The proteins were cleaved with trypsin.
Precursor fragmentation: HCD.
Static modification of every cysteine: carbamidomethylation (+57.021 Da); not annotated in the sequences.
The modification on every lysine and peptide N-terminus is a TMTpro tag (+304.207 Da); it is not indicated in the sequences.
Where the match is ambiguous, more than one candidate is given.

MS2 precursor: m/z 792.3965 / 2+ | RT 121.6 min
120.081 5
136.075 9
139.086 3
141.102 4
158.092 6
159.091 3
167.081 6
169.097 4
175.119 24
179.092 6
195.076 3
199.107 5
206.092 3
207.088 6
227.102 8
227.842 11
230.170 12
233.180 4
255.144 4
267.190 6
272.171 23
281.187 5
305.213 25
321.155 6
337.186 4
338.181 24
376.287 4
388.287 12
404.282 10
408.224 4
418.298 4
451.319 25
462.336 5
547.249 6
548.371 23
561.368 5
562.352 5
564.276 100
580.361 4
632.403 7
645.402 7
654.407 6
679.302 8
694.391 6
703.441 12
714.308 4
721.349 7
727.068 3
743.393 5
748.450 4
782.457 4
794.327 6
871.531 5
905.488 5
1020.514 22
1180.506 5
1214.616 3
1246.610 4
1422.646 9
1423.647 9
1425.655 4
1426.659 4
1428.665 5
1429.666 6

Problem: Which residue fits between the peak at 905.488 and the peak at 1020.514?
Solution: The interval measures 115.026 and matches aspartate (D), residue mass 115.027.

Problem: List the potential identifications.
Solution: VGTIDDDPEYR
Probability: 99%
Other contenders: none close

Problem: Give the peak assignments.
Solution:
136.075 → immonium Y
158.092 → y1-NH3
175.119 → y1
199.107 → internal PE-CO
227.102 → internal PE
305.213 → whole tag
321.155 → y2-NH3
338.181 → y2
376.287 → a1
404.282 → b1
547.249 → y4-NH3
562.352 → b3
564.276 → y4
679.302 → y5
794.327 → y6
905.488 → b6
1020.514 → b7
1180.506 → y10
1246.610 → b9

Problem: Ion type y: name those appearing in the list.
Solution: y1, y2, y4, y5, y6 and y10.

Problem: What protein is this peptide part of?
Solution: Regulator of nonsense transcripts 3B (UPF3B, Q9BZI7), residues 151 to 161.